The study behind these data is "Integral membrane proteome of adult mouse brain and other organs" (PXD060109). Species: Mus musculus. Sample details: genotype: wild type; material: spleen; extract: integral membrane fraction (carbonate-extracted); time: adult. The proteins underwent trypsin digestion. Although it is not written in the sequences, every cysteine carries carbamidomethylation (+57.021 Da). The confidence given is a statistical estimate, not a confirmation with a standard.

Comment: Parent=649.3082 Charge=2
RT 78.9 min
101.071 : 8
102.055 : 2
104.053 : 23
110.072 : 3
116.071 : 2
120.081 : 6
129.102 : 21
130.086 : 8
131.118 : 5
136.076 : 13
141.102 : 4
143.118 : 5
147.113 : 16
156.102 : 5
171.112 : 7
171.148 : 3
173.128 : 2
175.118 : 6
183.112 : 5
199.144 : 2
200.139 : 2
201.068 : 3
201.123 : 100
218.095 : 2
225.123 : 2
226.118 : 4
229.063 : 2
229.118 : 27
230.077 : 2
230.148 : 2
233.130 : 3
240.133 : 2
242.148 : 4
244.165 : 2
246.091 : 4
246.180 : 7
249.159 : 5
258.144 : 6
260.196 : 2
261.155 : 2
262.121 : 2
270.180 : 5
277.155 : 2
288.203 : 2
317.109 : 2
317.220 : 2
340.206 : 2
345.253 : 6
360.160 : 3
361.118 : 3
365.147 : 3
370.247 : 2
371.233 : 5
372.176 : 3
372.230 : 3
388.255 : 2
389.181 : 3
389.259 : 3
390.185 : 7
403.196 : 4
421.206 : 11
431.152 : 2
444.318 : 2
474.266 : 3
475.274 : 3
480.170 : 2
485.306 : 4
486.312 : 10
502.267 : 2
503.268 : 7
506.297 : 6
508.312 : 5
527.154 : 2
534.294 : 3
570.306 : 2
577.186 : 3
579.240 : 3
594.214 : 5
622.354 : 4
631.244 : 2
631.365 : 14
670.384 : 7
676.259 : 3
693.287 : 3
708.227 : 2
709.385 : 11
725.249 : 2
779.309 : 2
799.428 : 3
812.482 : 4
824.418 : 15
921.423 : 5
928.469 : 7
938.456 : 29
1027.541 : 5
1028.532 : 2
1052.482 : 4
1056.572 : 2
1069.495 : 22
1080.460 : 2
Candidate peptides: {"DIMNDSNYVVK": "99%"}
Mods: none
Theoretical neutral mass: 1296.6020 Da
Precursor mass error: -0.1 ppm
Bonds covered: 9 of 10
From protein: Macrophage colony-stimulating factor 1 receptor (Csf1r, P09581)
Species: Mus musculus
Neutral mass: 1296.602 Da
Order taken from the database: D1-I2
Peak identities: y1 = 147.113; y2 = 246.180; y3 = 345.253; y4 = 508.312; y5 = 622.354; y6 = 709.385; y7 = 824.418; y8 = 938.456; y9 = 1069.495; b2 = 229.118; b3 = 360.160; b6 = 676.259; y1-H2O = 129.102; y1-NH3 = 130.086; y8-NH3 = 921.423; a2 = 201.123; int(VV-CO) = 171.148; int(VV) = 199.144; int(MN-CO) = 218.095; int(ND) = 230.077; int(MN) = 246.091; int(NDS) = 317.109; int(MND) = 361.118; int(SNY) = 365.147; int(NDSN) = 431.152; int(DSNY) = 480.170; immonium M = 104.053; immonium Y = 136.076